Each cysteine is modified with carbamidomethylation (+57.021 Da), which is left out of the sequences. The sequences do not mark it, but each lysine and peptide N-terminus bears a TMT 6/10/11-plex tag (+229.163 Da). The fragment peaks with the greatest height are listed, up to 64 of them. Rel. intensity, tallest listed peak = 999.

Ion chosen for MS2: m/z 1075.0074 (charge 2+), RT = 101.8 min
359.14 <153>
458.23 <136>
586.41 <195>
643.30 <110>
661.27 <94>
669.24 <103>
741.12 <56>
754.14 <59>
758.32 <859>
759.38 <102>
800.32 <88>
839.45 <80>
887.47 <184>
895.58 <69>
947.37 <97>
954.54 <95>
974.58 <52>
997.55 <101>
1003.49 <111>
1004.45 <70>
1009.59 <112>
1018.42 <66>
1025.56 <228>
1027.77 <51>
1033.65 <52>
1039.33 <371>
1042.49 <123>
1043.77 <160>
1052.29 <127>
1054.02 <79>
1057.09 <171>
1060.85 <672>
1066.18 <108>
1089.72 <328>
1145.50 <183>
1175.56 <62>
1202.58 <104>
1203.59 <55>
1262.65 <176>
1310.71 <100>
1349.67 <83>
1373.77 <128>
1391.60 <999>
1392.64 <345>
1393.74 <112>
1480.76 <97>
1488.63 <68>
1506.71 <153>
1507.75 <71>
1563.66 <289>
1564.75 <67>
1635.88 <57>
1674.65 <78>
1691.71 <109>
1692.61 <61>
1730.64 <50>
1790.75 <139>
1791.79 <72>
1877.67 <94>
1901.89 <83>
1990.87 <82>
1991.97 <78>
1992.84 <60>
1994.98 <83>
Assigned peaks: y5 669.24; y6 800.32; y7 947.37; y8 1060.85; y9 1175.56; y10 1262.65; y11 1391.60; y12 1506.71; y12²⁺ 754.14; y13 1563.66; y14 1691.71; y15 1790.75; b1 359.14; b2 458.23; b3 586.41; b4 643.30; b5 758.32; b6 887.47; b7 974.58; b8 1089.72; b9 1202.58; b10 1349.67; b11 1480.76; b13 1730.64; b14 1877.67; y8-H2O 1042.49; y12-H2O 1488.63; y14-NH3 1674.65; p-H2O²⁺ 1066.18; b5 13C 759.38; b9 13C 1203.59; y11 13C 1392.64; y12 13C 1507.75; y13 13C 1564.75; y14 13C 1692.61; y15 13C 1791.79
Sequence: EVQGN(deam)ESDLFMSYFPR
Reliability: 0.99
Mods: deamidation on N5; Chemical formula: C93[13C]4H142N21[15N]O31S; Intensity explained: 68%; Backbone bonds with an ion: 13 of 15; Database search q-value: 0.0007; From protein: Macrophage-capping protein (CAPG, P40121); Precursor neutral mass: 2148.000 Da

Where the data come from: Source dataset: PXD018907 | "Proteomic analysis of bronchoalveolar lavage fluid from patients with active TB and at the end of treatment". The sample material stems from Homo sapiens. Experimental condition: material: bronchoalveolar lavage fluid supernatant; mixed groups: active TB pretreatment and end of treatment in one TMT set; extract: albumin and IgG depleted, C18 StageTip fractionated peptides; fraction: fraction 3. Cleavage enzyme: trypsin. The mass spectrometer used was Orbitrap Fusion Lumos, with CID as the fragmentation method. Fragment m/z values are accurate only to about 0.5.